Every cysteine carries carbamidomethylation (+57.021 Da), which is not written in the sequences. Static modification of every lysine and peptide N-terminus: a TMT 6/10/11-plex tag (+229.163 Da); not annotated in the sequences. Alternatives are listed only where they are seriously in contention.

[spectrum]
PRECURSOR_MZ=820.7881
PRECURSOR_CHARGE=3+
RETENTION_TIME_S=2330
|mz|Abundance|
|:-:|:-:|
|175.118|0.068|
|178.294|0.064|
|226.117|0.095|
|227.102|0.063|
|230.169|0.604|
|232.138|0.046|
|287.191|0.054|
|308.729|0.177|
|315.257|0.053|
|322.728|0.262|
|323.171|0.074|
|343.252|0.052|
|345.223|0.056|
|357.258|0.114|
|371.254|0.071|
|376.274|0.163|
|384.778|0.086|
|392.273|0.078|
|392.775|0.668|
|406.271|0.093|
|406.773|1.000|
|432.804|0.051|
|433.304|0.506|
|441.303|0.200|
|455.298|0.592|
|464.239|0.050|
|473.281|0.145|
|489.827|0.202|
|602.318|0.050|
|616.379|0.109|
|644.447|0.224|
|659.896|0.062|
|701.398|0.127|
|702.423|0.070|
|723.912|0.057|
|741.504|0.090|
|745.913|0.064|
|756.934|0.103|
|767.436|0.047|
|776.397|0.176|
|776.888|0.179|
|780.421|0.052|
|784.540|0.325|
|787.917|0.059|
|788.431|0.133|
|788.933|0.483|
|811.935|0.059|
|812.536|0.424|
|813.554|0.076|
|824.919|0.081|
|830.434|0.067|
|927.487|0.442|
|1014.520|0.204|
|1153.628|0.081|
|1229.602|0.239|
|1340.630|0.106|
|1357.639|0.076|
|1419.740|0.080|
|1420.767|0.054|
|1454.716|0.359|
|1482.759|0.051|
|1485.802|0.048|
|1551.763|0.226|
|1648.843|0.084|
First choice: GKPAPPPQSQSPEVEQLGR
Estimated probability: 0.99
Precursor mass error: -4.6 ppm | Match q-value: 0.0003 | Termini: one end was not made by the enzyme | Order taken from the database: P7-Q8
Labelled peaks: 175.12 -> y1; 232.14 -> y2; 345.22 -> y3; 473.28 -> y4; 602.32 -> y5; 701.40 -> y6; 830.43 -> y7; 927.49 -> y8; 1014.52 -> y9; 1229.60 -> y11; 1454.72 -> y13; 1551.76 -> y14; 776.40 -> y14²⁺; 1648.84 -> y15; 824.92 -> y15²⁺; 287.19 -> b1; 644.45 -> b2; 322.73 -> b2²⁺; 741.50 -> b3; 371.25 -> b3²⁺; 812.54 -> b4; 406.77 -> b4²⁺; 455.30 -> b5²⁺; 616.38 -> b8²⁺; 659.90 -> b9²⁺; 767.44 -> b11²⁺; 1340.63 -> y12-NH3; 784.54 -> a4; 226.12 -> internal PQ; 227.10 -> internal PE; 323.17 -> internal PPQ; 230.17 -> cleaved tag

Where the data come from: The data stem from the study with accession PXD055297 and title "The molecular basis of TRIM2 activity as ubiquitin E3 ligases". The study covers Homo sapiens and Mus musculus. Conditions of this sample: method: TMT isobaric labelling, high pH reversed-phase fractionation, nanoLC-MS/MS DDA; fraction: fraction 11. Proteins were digested with trypsin. The method of fragmentation was HCD.